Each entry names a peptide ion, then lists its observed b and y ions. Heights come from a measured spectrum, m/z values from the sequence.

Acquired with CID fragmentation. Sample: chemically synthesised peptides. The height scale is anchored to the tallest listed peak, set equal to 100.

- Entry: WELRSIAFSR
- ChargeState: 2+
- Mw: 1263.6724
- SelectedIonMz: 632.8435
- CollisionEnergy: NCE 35
262.151 [3] <y2+>
297.174 [1] <y5++>
316.129 [6] <b2+>
336.677 [1] <b5++>
340.690 [1] <y6++>
393.219 [2] <b6++>
409.219 [5] <y3+>
418.741 [4] <y7++>
428.737 [1] <b7++>
429.213 [2] <b3+>
475.283 [100] <y8++>
480.257 [12] <y4+>
502.272 [1] <b8++>
539.804 [2] <y9++>
545.788 [1] <b9++>
585.314 [8] <b4+>
593.341 [16] <y5+>
672.346 [3] <b5+>
680.373 [35] <y6+>
785.430 [5] <b6+>
836.474 [1] <y7+>
856.468 [12] <b7+>
949.558 [1] <y8+>
1003.536 [11] <b8+>
1078.600 [1] <y9+>
1090.568 [10] <b9+>

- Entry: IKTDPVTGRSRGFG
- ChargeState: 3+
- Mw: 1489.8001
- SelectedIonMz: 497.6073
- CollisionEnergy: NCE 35
172.121 [1] <b3++>
223.108 [1] <y2+>
242.186 [6] <b2+>
262.135 [1] <y5++>
278.160 [1] <b5++>
280.129 [1] <y3+>
340.185 [1] <y6++>
343.234 [1] <b3+>
378.219 [1] <b7++>
419.220 [1] <y8++>
436.230 [1] <y4+>
458.261 [5] <b4+>
484.780 [1] <b9++>
517.281 [32] <y10++>
523.262 [1] <y5+>
528.296 [1] <b10++>
555.314 [1] <b5+>
574.794 [6] <y11++>
606.346 [1] <b11++>
625.318 [100] <y12++>
634.857 [7] <b12++>
654.382 [1] <b6+>
679.363 [1] <y6+>
689.365 [4] <y13++>
708.391 [1] <b13++>
736.385 [1] <y7+>
755.430 [2] <b7+>
812.451 [1] <b8+>
837.433 [1] <y8+>
936.501 [1] <y9+>
1033.554 [1] <y10+>
1055.584 [1] <b10+>

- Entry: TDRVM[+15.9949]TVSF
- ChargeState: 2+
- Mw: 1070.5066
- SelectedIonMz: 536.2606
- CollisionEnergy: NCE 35
166.086 [11] <y1+>
217.082 [1] <b2+>
253.118 [63] <y2+>
310.147 [1] <b5++>
352.187 [3] <y3+>
360.671 [1] <b6++>
373.183 [2] <b3+>
410.205 [13] <b7++>
453.721 [28] <b8++>
472.251 [4] <b4+>
600.270 [2] <y5+>
619.287 [13] <b5+>
699.338 [1] <y6+>
720.334 [7] <b6+>
819.403 [100] <b7+>
855.439 [1] <y7+>
906.435 [22] <b8+>
970.466 [1] <y8+>

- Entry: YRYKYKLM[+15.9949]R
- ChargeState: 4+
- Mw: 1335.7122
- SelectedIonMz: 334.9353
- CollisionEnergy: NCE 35
160.589 [1] <b2++>
161.581 [1] <y2++>
175.119 [23] <y1+>
188.449 [1] <y4+++>
204.448 [1] <b4+++>
218.123 [7] <y3++>
242.121 [4] <b3++>
242.804 [8] <y5+++>
282.170 [17] <y4++>
285.502 [10] <y6+++>
301.501 [15] <b6+++>
306.169 [21] <b4++>
320.172 [57] <b2+>
322.154 [28] <y2+>
339.196 [16] <b7+++>
339.857 [4] <y7+++>
363.702 [100] <y5++>
387.700 [15] <b5++>
388.207 [16] <b8+++>
391.890 [47] <y8+++>
427.749 [11] <y6++>
435.238 [45] <y3+>
451.748 [59] <b6++>
483.235 [19] <b3+>
508.290 [5] <b7++>
509.281 [7] <y7++>
563.333 [5] <y4+>
587.332 [1] <y8++>
611.330 [10] <b4+>
726.397 [1] <y5+>
774.393 [1] <b5+>